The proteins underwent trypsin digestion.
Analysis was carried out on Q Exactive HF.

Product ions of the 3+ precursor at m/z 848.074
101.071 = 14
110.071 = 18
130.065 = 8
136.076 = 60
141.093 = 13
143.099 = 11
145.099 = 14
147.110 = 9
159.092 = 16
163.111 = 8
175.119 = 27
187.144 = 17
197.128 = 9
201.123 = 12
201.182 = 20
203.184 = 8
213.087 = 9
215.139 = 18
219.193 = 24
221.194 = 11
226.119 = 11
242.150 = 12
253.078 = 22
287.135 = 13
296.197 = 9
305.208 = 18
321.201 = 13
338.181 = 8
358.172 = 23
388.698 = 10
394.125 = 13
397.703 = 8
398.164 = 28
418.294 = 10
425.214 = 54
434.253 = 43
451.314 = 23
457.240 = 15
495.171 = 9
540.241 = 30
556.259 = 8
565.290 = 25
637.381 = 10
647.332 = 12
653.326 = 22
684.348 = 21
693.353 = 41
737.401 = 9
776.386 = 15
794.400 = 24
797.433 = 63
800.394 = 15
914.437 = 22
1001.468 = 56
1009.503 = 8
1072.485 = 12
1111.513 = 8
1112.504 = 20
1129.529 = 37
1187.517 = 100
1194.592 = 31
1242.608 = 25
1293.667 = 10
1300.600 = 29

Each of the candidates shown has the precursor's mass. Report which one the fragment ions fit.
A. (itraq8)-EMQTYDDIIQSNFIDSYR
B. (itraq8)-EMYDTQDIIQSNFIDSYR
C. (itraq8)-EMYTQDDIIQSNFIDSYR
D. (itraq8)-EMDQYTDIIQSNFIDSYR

The answer is A, (itraq8)-EMQTYDDIIQSNFIDSYR.

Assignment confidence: very strong
Identified fragments:
101.071	Q immonium
136.076	Y immonium
175.119	y1+
242.150	IQ internal
338.181	y2+
394.125	YDD internal
425.214	y3+
434.253	b1+
495.171	TYDD internal
540.241	y4+
556.259	y9-H2O++
565.290	b2+
653.326	y5+
693.353	b3+
776.386	b4-H2O+
794.400	b4+
800.394	y6+
914.437	y7+
1001.468	y8+
1072.485	b6+
1111.513	y9-H2O+
1112.504	y9-NH3+
1129.529	y9+
1187.517	b7+
1242.608	y10+
1300.600	b8+